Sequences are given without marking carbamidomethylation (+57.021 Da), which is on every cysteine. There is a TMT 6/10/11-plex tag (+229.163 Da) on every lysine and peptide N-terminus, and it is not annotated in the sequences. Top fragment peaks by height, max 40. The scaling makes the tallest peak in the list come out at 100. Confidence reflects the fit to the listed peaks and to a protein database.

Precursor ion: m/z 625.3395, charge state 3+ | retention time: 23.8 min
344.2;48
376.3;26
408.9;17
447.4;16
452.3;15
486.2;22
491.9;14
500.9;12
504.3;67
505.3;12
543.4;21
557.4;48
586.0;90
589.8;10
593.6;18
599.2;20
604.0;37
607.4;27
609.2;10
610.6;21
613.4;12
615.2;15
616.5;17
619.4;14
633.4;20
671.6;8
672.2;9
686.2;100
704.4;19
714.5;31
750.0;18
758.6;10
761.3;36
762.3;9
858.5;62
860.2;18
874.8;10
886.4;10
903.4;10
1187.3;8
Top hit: ERGDESPLGAEGAK
Match confidence: 0.99
Calculated monoisotopic mass: 1872.9947 Da
Precursor mass error: +1.1 ppm
Bonds covered: 11 of 13
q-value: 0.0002
From protein: Paralemmin-3 (PALM3, A6NDB9)
Residues: 370-383
Species: Homo sapiens
Precursor neutral mass: 1872.997 Da
Annotation: 344.2 b4^2; 376.3 y1; 408.9 b5^2; 447.4 y2; 452.3 b6^2; 486.2 y8^2; 491.9 b7-18^2; 500.9 b7^2; 504.3 y3; 505.3 y3 isotope; 557.4 b8^2; 586.0 b9^2; 619.4 precursor-18^3; 633.4 y4; 671.6 y12-18^2; 686.2 b11^2; 704.4 y5; 714.5 b12^2; 750.0 b13^2; 758.6 y13^2; 761.3 y6; 762.3 y6 isotope; 886.4 b6-17; 903.4 b6

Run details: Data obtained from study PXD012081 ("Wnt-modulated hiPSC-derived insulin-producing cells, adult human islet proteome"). The sample was sourced from Homo sapiens. Recorded for this sample: run type: fraction series; material: hiPSC-derived pancreatic endocrine cells and adult pancreatic islets (mixed in TMT pool); extract: basic pH reversed-phase peptide fraction. For digestion, trypsin was used. Instrument and fragmentation method: Orbitrap Fusion, CID. Fragment tolerance: 0.5 m/z.